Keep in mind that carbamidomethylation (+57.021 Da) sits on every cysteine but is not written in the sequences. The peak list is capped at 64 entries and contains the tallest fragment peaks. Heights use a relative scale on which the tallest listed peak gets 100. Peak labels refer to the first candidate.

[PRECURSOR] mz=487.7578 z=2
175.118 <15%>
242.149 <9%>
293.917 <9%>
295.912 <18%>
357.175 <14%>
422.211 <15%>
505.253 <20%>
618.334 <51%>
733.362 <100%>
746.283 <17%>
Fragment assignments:
y1	175.118
y4	505.253
y5	618.334
y6	733.362
b2	242.149
b3	357.175
y7-H2O(2+)	422.211
What it could be:
1) LQDIGCLR | near certain, 99%
Chemical formula: C40H71N13O13S
Theoretical neutral mass: 973.5015 Da
Mass error: -0.5 ppm
Bond coverage: 4 of 7
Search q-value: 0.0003

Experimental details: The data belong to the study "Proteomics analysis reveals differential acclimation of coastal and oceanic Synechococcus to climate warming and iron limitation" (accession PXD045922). Proteolysis was carried out with trypsin. For these measurements the instrument was Q Exactive.